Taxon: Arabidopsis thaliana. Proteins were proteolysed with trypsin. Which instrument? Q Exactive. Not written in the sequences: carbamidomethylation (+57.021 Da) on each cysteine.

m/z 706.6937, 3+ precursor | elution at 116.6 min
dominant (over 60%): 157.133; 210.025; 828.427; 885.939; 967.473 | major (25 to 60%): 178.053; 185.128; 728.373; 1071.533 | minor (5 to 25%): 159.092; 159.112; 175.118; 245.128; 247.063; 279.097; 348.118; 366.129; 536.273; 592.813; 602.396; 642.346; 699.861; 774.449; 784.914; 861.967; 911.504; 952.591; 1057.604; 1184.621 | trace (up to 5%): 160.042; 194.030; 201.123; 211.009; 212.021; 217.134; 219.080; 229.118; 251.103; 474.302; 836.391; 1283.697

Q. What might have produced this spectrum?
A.
  ALYDSLGDVICHGDKSVIR [very strong, 99%]

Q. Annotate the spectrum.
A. 157.133 = a2, 175.118 = y1, 185.128 = b2, 201.123 = internal SL, 251.103 = internal YD-CO, 279.097 = internal YD, 348.118 = internal YDS-H2O, 366.129 = internal YDS, 474.302 = y4, 536.273 = y9++, 592.813 = y10++, 602.396 = y5, 642.346 = y11++, 699.861 = y12++, 728.373 = y13++, 774.449 = y7, 784.914 = y14++, 828.427 = y15++, 885.939 = y16++, 911.504 = y8, 967.473 = y17++, 1071.533 = y9, 1184.621 = y10, 1283.697 = y11